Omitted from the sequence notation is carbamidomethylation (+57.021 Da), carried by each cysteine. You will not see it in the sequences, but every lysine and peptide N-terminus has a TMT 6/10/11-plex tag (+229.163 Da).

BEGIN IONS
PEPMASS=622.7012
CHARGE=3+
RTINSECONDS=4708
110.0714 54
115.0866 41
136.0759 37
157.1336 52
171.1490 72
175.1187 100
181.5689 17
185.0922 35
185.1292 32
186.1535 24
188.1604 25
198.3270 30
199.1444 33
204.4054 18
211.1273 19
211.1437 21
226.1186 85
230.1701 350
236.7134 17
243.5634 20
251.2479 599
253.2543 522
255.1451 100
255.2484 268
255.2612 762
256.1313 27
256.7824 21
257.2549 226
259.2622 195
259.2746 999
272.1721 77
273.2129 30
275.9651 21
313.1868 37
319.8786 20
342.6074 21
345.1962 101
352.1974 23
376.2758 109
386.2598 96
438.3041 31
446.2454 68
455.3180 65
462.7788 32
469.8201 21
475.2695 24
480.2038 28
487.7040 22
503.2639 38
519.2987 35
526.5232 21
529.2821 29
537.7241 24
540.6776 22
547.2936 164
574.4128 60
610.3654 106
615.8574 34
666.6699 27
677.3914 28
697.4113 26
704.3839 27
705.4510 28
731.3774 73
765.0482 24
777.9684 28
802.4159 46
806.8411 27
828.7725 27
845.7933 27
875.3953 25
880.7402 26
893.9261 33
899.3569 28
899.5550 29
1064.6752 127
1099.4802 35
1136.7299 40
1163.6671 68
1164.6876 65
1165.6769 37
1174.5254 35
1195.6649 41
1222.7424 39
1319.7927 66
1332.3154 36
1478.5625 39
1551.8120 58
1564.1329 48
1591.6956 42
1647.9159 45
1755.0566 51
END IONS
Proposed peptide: DTTPSAPKPQIPR (very strong)
Mods: only the fixed ones; Explained intensity: 20%; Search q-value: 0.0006; Protein: Membrane-associated progesterone receptor component (MGAL_10B000244, A0A8B6CVA6); Location: 48-60
Marked peaks:
m/z 175.1187: y1
m/z 272.1721: y2
m/z 610.3654: y5
m/z 1064.6752: y7
m/z 1222.7424: y9
m/z 1319.7927: y10
m/z 345.1962: b1
m/z 446.2454: b2
m/z 547.2936: b3
m/z 731.3774: b5
m/z 802.4159: b6
m/z 677.3914: b9²⁺
m/z 255.1451: y2-NH3
m/z 529.2821: b3-H2O
m/z 519.2987: a3
m/z 230.1701: intact tag

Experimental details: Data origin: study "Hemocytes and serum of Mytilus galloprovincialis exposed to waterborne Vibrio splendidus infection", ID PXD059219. The sample was prepared from Mytilus galloprovincialis. Recorded for this sample: run type: fraction series; material: hemocytes; tmt mix: 5 control and 5 Vibrio splendidus infected pools; fraction: high pH fraction 5. The digest was prepared with trypsin. The mass spectrometer was LTQ Orbitrap Elite.